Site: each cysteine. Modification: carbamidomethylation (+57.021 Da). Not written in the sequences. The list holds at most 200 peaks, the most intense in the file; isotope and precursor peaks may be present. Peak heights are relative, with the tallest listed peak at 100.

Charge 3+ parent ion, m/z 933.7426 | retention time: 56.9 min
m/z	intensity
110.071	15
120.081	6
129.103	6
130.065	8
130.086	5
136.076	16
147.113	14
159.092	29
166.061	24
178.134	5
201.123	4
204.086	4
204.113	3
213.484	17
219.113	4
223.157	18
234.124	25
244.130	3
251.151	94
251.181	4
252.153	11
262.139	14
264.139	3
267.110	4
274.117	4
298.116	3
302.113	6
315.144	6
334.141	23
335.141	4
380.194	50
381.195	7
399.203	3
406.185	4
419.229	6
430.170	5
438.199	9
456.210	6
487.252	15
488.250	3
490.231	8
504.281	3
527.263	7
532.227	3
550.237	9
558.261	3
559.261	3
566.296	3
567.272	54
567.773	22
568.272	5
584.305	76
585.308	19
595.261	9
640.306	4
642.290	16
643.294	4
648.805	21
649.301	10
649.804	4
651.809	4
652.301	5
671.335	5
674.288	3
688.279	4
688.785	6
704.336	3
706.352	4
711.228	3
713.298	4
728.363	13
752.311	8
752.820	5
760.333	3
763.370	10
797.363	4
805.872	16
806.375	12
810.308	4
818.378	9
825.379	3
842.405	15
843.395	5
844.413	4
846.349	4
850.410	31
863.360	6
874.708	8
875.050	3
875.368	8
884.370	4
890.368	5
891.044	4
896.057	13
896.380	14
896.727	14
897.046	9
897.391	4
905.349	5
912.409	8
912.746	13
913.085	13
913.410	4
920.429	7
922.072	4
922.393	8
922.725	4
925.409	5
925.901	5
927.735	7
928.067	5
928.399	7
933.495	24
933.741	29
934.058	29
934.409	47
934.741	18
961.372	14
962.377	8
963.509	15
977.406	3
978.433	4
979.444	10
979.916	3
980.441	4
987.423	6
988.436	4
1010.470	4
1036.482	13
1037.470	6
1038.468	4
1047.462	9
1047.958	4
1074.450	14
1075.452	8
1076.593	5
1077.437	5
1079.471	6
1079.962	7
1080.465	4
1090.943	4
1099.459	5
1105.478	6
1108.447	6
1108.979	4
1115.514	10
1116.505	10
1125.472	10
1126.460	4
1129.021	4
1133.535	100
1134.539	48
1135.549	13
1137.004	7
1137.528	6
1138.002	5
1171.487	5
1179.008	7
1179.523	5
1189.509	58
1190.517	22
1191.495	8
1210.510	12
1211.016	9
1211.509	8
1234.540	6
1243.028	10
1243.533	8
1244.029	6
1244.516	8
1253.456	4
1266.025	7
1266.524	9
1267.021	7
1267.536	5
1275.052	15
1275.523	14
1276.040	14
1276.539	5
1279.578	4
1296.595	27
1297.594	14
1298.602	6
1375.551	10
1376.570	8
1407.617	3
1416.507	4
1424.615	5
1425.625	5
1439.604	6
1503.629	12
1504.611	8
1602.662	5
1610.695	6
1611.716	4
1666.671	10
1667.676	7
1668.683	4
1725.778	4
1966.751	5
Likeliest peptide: LHEFDGM(ox)DIDWQYPGHNGSPPQDK
Confidence in the match: confident
Modifications: oxidation on M7 | Intensity explained: 58% | Backbone bonds with an ion: 20 of 23 | Source protein: chitinase (chia.1, Q7ZVF1) | Position in protein: 130-153 | Measured neutral mass: 2798.206 Da | Residues the ladder does not order: L1-H2, G6-M7, P21-Q22
Explained peaks: 147.113 y1 +K, 262.139 y2 +D, 487.252 y4 +PQ, 244.130 y4++, 584.305 y5 +P, 671.335 y6 +S, 728.363 y7 +G, 842.405 y8 +N, 979.444 y9 +H, 490.231 y9++, 1036.482 y10 +G, 1133.535 y11 +P, 567.272 y11++, 1296.595 y12 +Y, 648.805 y12++, 805.872 y14++ +WQ, 1725.778 y15 +D, 1079.471 y19++, 1137.004 y20++ +D, 1210.510 y21++ +F, 1275.052 y22++ +E, 251.151 b2 +LH, 380.194 b3 +E, 527.263 b4 +F, 264.139 b4++, 642.290 b5 +D, 846.349 b7 +GM(ox), 961.372 b8 +D, 1074.450 b9 +I, 1375.551 b11 +DW, 688.279 b11++, 1503.629 b12 +Q, 752.311 b12++, 1666.671 b13 +Y, 1108.447 b19++, 129.103 y1-H2O, 130.086 y1-NH3, 566.296 y5-H2O, 825.379 y8-NH3, 1115.514 y11-H2O, 1116.505 y11-NH3, 558.261 y11-H2O++, 1279.578 y12-NH3, 1407.617 y13-NH3, 797.363 y14-NH3++, 1266.025 y22-H2O++, 1171.487 b10-H2O, 1099.459 b19-H2O++, 223.157 a2, 912.409 precursor-CH4SO+++, 927.735 precursor-H2O+++, 933.741 precursor+++, 267.110 internal HE, 274.117 internal DW-CO, 302.113 internal DW, 315.144 internal WQ, 406.185 internal PGHN, 430.170 internal DWQ, 438.199 internal PPQD, 550.237 internal PGHNGS, 110.071 immonium H, 120.081 immonium F, 136.076 immonium Y, 159.092 immonium W, 252.153 b2 iso1, 381.195 b3 iso1, 567.773 y11++ iso1, 568.272 y11++ iso2, 585.308 y5 iso1, 643.294 b5 iso1, 649.301 y12++ iso1, 649.804 y12++ iso2, 688.785 b11++ iso1, 806.375 y14++ iso1, 912.746 precursor-CH4SO+++ iso1, 913.085 precursor-CH4SO+++ iso2, 928.067 precursor-H2O+++ iso1, 928.399 precursor-H2O+++ iso2, 962.377 b8 iso1, 980.441 y9 iso1, 1075.452 b9 iso1, 1134.539 y11 iso1, 1135.549 y11 iso2, 1211.016 y21++ iso1, 1211.509 y21++ iso2, 1266.524 y22-H2O++ iso1, 1267.021 y22-H2O++ iso2, 1297.594 y12 iso1, 1298.602 y12 iso2, 1667.676 b13 iso1, 1668.683 b13 iso2

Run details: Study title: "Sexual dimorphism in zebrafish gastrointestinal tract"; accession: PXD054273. The sample originates from Danio rerio. The sample: material: gastrointestinal tract. Digestion protease: trypsin. These are HCD spectra acquired on Q Exactive HF.